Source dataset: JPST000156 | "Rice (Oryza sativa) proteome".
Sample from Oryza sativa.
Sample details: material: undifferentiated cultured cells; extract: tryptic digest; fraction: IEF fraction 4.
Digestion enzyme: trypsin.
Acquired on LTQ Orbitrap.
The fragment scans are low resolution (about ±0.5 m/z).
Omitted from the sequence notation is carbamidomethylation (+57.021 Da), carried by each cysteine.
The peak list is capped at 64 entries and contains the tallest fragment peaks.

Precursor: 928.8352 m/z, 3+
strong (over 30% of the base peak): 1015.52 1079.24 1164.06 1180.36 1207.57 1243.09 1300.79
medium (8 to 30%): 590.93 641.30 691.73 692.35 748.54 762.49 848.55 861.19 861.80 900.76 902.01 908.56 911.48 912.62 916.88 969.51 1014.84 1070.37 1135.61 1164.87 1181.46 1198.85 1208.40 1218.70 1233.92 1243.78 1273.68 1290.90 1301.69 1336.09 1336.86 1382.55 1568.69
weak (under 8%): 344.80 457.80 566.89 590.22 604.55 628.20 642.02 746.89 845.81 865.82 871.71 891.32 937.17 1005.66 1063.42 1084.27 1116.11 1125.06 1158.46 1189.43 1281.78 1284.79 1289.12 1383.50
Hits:
#1 IADASGLQWFSIITTPNPIFSHLAGK	confident
Modifications: none; Formula: C130H198N32O36; Calculated monoisotopic mass: 2783.4647 Da; Matched intensity: 59%; Bonds covered: 14 of 25; Residues whose order the peaks leave open: W9-F10, S11-I12, P16-N17, P18-K26
Assigned peaks: 590.93 -> y11^2, 628.20 -> b7, 641.30 -> y12^2, 691.73 -> y13^2, 748.54 -> y14^2, 848.55 -> y16^2, 891.32 -> y25^3, 908.56 -> b17^2, 969.51 -> y9, 1015.52 -> y18^2, 1079.24 -> y19^2, 1135.61 -> y20^2, 1158.46 -> b11-H2O, 1164.06 -> y21^2, 1180.36 -> y11, 1181.46 -> y11+i, 1198.85 -> y22-H2O^2 or b22^2, 1207.57 -> y22^2, 1243.09 -> y23^2, 1281.78 -> y12, 1300.79 -> y24^2, 1336.09 -> y25^2, 1382.55 -> y13, 1383.50 -> y13+i